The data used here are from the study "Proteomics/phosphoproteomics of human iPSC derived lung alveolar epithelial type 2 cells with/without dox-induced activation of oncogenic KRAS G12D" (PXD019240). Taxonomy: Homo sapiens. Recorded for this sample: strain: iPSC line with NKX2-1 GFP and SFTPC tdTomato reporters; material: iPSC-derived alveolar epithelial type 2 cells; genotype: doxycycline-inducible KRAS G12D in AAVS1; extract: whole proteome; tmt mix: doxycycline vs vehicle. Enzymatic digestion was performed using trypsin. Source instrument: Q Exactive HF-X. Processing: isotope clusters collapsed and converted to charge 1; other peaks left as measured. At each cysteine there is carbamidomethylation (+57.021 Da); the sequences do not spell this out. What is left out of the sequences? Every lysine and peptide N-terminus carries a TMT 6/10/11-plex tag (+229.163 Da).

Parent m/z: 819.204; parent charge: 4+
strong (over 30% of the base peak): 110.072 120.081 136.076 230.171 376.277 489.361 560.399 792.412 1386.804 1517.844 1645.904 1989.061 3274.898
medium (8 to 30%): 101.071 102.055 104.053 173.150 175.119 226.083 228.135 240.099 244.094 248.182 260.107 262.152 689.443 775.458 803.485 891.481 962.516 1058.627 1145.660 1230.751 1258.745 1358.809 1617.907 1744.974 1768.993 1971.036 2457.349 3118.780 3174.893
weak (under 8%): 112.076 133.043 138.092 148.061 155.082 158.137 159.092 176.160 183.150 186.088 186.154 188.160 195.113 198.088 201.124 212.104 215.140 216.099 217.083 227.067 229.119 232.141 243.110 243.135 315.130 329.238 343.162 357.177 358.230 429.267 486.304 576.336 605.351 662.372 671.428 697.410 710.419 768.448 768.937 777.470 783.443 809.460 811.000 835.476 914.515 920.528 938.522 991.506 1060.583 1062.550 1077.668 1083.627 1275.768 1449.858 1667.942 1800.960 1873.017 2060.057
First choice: VNKEESLQMQVQDILEQNEALK, very strong
Modified residues: only the fixed ones
Elemental formula: C133[13C]12H244N33[15N]3O46S
Calculated monoisotopic mass: 3272.7895 Da
Intensity explained: 49%
Backbone bonds with an ion: 15 of 21
Stretches of unproven order: N2-E5, D13-L15, E16-Q17
Fragment assignments: 101.071 = immonium Q | 102.055 = immonium E | 104.053 = immonium M | 230.171 = intact tag | 315.130 = int. NEA | 329.238 = b1 | 343.162 = int. VQD | 357.177 = int. QDI | 376.277 = y1 | 489.361 = y2 | 560.399 = y3 | 671.428 = y4-H2O | 689.443 = y4 | 803.485 = y5 | 914.515 = y6-NH3 | 1058.627 = b5 | 1060.583 = y7 | 1145.660 = b6 | 1230.751 = a7 | 1258.745 = b7 | 1358.809 = a8 | 1386.804 = b8 | 1517.844 = b9 | 1617.907 = a10 | 1645.904 = b10 | 1744.974 = b11 | 1873.017 = b12 | 1971.036 = b13-NH3